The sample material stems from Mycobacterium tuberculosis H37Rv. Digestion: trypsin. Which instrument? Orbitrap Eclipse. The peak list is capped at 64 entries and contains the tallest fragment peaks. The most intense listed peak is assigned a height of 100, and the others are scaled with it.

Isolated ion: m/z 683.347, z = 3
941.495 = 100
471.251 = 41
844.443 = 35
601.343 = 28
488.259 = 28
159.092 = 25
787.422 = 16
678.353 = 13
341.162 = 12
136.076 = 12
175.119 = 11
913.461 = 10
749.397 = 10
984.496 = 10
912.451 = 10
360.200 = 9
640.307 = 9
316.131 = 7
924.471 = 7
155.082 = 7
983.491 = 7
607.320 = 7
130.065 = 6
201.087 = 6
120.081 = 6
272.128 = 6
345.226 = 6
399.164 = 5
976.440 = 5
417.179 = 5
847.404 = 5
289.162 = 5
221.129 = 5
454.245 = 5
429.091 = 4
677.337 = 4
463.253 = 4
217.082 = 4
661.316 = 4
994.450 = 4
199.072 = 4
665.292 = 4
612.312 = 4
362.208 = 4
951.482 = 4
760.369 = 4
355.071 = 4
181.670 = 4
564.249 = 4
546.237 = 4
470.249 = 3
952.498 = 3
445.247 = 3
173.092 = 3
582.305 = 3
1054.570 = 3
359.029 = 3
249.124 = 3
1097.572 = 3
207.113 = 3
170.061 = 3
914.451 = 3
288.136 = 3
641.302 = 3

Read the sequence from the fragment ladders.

Converting the precursor at m/z 683.347 (3+) to neutral mass gives 2047.019 Da.

y ladder from the C-terminus, baseline water + proton = 19.018:
y1 175.119: +156.101 = R
y2 289.162: +114.043 = N
y3 360.200: +71.038 = A
y4 488.259: +128.059 = Q
y5 601.343: +113.084 = L/I
y6 787.422: +186.079 = W
y7 844.443: +57.021 = G
y8 941.495: +97.052 = P
y9 1054.570: +113.075 = L/I
Going from the last y ion to the whole peptide (MH+): 993.46 = an unread stretch

The b-ion series, read from the N-terminus, with a start of 1.007 (one proton):
b2 316.131: +315.124 = maybe E + W; order not shown
b3 417.179: +101.048 = T
b4 564.249: +147.070 = F
b5 677.337: +113.088 = L/I
b? 994.450: +317.113 = maybe M + W; order not shown

That gives {315.124}TFL{317.113}LPGWLQANR; these steps do not settle the rest. L stands for leucine or isoleucine, which have the same mass.

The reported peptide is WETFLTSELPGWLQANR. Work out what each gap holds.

315.124: WE, 315.122 by calculation
317.113: TSE, 317.122 by calculation
Calculated mass 2047.016 Da; observed 2047.019 Da.

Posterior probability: 99%
Labelled peaks: F immonium = 120.081; internal-PG = 155.082; W immonium = 159.092; y1 = 175.119; internal-SE-H2O = 199.072; internal-SE = 217.082; internal-TF-CO = 221.129; internal-TF = 249.124; a2 = 288.136; y2 = 289.162; b2 = 316.131; internal-PGW = 341.162; y3 = 360.200; internal-TFL = 362.208; b3-H2O = 399.164; b3 = 417.179; internal-LPGW = 454.245; internal-TFLT = 463.253; y4-H2O = 470.249; y8^2 = 471.251; y4 = 488.259; b4-H2O = 546.237; b4 = 564.249; internal-PGWLQ = 582.305; y5 = 601.343; b5 = 677.337; b6-H2O = 760.369; y6 = 787.422; y7 = 844.443; b7-H2O = 847.404; y8-NH3 = 924.471; y8 = 941.495; b8-H2O = 976.440; b8 = 994.450; y9 = 1054.570
Likely also present: AEAVNPALNALAYAAFDVAR, 3+, precursor 683.03. Ions: b2 = 201.087; y3 = 345.226; y5 = 607.320; y6 = 678.353; y7 = 749.397; y9 = 983.491